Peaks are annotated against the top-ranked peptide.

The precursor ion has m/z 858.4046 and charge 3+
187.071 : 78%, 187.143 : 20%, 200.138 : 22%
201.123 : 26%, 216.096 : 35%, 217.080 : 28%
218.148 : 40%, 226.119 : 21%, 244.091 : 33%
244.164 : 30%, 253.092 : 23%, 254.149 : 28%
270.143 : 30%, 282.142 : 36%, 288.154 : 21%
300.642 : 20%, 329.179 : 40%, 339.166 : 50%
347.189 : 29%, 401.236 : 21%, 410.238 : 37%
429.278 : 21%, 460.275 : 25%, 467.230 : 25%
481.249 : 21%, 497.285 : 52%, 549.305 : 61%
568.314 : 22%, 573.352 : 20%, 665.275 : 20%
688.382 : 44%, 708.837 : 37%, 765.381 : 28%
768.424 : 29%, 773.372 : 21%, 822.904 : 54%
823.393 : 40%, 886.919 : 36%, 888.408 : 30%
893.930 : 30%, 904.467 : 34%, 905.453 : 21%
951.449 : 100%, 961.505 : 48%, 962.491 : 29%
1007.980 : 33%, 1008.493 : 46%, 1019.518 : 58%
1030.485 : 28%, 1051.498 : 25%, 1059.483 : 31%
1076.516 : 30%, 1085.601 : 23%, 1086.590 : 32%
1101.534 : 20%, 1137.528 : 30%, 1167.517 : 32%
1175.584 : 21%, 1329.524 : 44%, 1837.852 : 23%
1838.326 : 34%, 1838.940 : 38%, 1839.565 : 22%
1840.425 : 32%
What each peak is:
b2 187.07
b4-H2O 339.17
y6 688.38
y2 218.15
y3-H2O 329.18
b3-H2O 282.14
y8 904.47
y18^2+ 1059.48
y20^2+ 1137.53
y15^2+ 888.41
y3 347.19
y2-NH3 201.12
y4 460.28
y2-H2O 200.14
y7^2+ 401.24
y5 573.35
Possible peptides:
* EGLGVNEVHYVDNQDCIDLIEAK, probability 90%
Modified residues: none | Elemental formula: C110H173N29O40S | Monoisotopic mass: 2572.2115 Da | Error: -7.6 ppm | Matched intensity: 26% | Backbone bonds with an ion: 11 of 22 | Protein match: Unconventional myosin-VI (MYO6, Q9UM54) | Position in protein: 499-521 | Organism: Homo sapiens | Measured neutral mass: 2572.192 Da

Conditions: The sample comes from Homo sapiens. Conditions of this sample: strain: HEK293; material: cell lysate; extract: GFP-Trap affinity pull-down. The enzyme used for digestion was trypsin. Mass spectrometer: Q Exactive HF-X. Fragmentation method: HCD.